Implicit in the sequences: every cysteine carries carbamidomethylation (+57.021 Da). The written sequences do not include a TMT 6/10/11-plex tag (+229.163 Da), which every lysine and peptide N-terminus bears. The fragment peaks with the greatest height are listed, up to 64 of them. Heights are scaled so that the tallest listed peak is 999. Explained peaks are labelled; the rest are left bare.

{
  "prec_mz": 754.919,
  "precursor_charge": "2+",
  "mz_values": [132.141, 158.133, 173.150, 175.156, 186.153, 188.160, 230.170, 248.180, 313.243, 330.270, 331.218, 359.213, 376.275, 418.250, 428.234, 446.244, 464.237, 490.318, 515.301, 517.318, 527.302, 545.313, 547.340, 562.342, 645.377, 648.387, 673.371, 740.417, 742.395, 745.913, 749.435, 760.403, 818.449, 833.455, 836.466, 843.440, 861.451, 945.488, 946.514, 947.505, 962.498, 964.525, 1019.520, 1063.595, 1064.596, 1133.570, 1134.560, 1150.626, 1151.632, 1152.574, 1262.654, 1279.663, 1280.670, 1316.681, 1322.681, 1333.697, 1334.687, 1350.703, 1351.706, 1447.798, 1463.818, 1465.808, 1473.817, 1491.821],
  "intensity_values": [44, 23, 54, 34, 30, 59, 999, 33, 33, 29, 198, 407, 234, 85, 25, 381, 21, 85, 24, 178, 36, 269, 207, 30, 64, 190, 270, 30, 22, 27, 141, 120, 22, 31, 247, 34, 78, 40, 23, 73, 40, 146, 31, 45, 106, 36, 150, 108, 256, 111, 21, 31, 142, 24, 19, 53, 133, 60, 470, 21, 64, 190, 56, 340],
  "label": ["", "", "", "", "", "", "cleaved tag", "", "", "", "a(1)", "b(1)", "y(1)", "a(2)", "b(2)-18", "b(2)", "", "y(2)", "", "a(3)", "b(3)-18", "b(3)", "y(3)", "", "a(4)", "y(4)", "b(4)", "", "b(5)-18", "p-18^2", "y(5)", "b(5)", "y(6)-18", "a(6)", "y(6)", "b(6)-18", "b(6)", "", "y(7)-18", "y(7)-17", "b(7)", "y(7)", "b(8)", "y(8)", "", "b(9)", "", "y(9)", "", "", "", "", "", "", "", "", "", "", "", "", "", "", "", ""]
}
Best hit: ESVQSTTGNK (99%)
Modified residues: only the fixed ones
Molecular formula: C57[13C]8H111N15[15N]2O23
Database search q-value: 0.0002
Protein match: Serine-aspartate repeat-containing protein D (sdrD, Q99W47)
Location: 114-123
Species: Staphylococcus aureus
Order not fixed by the main ion series: none

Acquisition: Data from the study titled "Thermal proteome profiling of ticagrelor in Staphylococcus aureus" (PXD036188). Sampled organism(s): Staphylococcus aureus. Recorded for this sample: tmt mix: ticagrelor doses and temperatures (2D thermal proteome profiling). Digestion protease: trypsin. Recorded on Q Exactive.